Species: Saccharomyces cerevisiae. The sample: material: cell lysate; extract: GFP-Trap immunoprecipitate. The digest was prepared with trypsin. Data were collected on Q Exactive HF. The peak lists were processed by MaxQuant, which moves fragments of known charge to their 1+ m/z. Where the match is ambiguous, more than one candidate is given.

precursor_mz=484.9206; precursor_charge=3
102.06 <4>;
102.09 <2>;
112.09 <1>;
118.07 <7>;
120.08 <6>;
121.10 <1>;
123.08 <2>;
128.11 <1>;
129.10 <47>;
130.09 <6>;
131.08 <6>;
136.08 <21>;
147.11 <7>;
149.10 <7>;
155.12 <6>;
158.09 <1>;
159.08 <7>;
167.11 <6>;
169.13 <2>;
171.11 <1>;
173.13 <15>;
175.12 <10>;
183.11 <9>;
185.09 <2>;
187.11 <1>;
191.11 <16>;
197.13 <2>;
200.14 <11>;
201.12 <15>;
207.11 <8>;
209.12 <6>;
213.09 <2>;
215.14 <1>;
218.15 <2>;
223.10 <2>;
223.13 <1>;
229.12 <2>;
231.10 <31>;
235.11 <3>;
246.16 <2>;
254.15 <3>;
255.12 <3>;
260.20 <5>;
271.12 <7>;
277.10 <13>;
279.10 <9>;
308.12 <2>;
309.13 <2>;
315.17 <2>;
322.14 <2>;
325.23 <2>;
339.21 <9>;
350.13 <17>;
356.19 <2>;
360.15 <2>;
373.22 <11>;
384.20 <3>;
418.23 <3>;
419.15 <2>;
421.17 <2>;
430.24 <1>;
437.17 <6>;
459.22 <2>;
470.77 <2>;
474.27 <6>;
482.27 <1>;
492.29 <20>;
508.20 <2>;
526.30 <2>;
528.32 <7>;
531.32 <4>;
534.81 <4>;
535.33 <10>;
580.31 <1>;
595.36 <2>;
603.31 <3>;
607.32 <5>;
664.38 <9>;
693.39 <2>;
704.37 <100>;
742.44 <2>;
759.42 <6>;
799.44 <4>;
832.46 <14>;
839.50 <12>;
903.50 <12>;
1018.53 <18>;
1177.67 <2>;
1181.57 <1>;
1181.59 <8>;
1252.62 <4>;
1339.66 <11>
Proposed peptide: ISAYDAKPDFVAR
How sure: 99%
Mods: none
Elemental formula: C66H101N17O20
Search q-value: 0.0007
From protein: Galactokinase (GAL1, P04385)
Position in protein: 37-49
Protein's organism: Saccharomyces cerevisiae
Precursor neutral mass: 1451.740 Da
Residues whose order the peaks leave open: F10-V11
Interpreted peaks: 112.09 R-NH3 immonium, 120.08 F immonium, 131.08 int. SA-CO, 136.08 Y immonium, 158.09 y_1-NH3+, 159.08 int. SA, 171.11 int. VA, 173.13 a_2+, 175.12 y_1+, 183.11 b_2-H2O+, 185.09 int. PD-CO, 200.14 int. AK, 201.12 b_2+, 207.11 int. AY-CO, 213.09 int. PD, 235.11 int. AY, 246.16 y_2+, 254.15 b_3-H2O+, 279.10 int. YD, 315.17 int. DAK, 322.14 int. SAY, 350.13 int. AYD, 360.15 int. PDF, 421.17 int. AYDA, 437.17 int. SAYD, 459.22 int. PDFV, 492.29 y_4+, 607.32 y_5+, 704.37 y_6+, 832.46 y_7+, 903.50 y_8+, 1018.53 y_9+, 1181.59 y_10+, 1252.62 y_11+, 1339.66 y_12+